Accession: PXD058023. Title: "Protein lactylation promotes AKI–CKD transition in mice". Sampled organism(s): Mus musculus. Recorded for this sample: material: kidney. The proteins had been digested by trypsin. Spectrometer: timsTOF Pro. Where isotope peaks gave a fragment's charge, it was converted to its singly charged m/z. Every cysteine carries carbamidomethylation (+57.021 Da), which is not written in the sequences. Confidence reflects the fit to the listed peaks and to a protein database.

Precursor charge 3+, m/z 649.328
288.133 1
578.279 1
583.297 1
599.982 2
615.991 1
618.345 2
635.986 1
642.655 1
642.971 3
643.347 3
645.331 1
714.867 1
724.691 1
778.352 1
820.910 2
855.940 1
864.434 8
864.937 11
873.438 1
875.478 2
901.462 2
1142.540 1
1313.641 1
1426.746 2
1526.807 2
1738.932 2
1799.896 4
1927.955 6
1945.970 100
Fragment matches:
y5 618.345
y8 +ASV 875.478
y11 +DHW 1313.641
y12 +I 1426.746
y14²⁺ +DV 820.910
y15²⁺ +S 864.434
b10 1142.540
b16 1799.896
b3-H2O 288.133
parent 1945.970
y15²⁺ M+1 864.937
Sequence: FASDVIDHWASVEK(hib)AGK
Reliability: long shot, 35%